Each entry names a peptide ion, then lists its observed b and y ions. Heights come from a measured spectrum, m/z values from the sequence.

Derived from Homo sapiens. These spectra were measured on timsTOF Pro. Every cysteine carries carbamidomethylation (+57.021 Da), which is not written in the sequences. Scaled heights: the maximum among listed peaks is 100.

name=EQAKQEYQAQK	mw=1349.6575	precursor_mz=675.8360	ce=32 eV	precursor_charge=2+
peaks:
258.108: 100 <b2>
346.208: 23 <y3>
457.241: 36 <b4>
637.330: 19 <y5>
714.342: 70 <b6>
766.373: 16 <y6>
877.405: 39 <b7>
894.432: 47 <y7>
1076.501: 17 <b9>
1204.559: 84 <b10>
END

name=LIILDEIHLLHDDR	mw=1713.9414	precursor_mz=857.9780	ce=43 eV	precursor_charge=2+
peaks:
227.175: 15 <b2>
290.146: 31 <y2>
340.259: 42 <b3>
405.173: 8 <y3>
453.344: 27 <b4>
542.232: 58 <y4>
568.370: 39 <b5>
655.316: 100 <y5>
697.413: 74 <b6>
768.400: 38 <y6>
905.459: 8 <y7>
947.556: 26 <b8>
1018.543: 38 <y8>
1060.640: 7 <b9>
1147.585: 8 <y9>
1173.724: 24 <b10>
1262.612: 14 <y10>
1375.696: 27 <y11>
END

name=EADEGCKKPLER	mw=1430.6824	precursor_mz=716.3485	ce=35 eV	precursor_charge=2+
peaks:
316.114: 100 <b3>
514.298: 91 <y4>
642.393: 12 <y5>
770.488: 69 <y6>
918.399: 49 <b8>
930.519: 31 <y7>
987.540: 39 <y8>
END